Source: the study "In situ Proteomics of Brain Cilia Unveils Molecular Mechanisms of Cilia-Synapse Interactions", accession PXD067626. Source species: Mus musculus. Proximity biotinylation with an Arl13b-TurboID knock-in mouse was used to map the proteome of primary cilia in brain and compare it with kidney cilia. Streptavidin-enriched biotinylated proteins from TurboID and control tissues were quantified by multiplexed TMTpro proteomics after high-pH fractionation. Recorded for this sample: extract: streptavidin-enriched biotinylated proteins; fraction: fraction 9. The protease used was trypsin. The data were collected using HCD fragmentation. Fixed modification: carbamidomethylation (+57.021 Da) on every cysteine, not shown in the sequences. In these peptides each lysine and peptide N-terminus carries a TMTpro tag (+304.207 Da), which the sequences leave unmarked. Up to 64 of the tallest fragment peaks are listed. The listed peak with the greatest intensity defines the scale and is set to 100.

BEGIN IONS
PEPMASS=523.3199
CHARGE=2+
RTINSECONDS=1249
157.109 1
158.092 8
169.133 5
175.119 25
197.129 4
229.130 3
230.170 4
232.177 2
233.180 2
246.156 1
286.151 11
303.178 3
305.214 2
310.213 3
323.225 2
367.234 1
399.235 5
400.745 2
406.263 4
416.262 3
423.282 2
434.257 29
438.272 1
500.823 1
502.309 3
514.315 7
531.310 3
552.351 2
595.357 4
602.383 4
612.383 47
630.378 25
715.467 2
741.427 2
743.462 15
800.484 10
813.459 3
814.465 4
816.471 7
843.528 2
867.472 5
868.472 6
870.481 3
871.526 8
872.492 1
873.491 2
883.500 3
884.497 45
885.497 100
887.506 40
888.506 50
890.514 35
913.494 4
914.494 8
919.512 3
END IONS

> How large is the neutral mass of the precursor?
That works out to 1044.625 Da: (m/z − 1.00728) × 2.

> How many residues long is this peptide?
Length: 7 residues.

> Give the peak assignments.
{"175.119": "y1", "246.156": "y2", "303.178": "y3", "416.262": "y4", "612.383": "y6", "434.257": "b1", "531.310": "b2", "630.378": "b3", "743.462": "b4", "800.484": "b5", "871.526": "b6", "157.109": "y1-18", "158.092": "y1-17", "229.130": "y2-17", "286.151": "y3-17", "399.235": "y4-17", "595.357": "y6-17", "406.263": "a1", "602.383": "a3", "715.467": "a4", "843.528": "a6", "514.315": "p-18^2", "310.213": "PVI internal", "367.234": "PVIG internal", "438.272": "PVIGA internal", "305.214": "intact tag"}

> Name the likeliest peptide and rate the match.
  EPVIGAR [near certain]

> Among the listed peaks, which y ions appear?
y1, y2, y3, y4 and y6.

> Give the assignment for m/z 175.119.
Peak m/z 175.119 -> y1: the last residue (R), charge 1+.

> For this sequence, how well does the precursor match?
By calculation the m/z is 523.3199, which means an error of 0.0 ppm.

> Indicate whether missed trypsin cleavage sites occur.
There are none.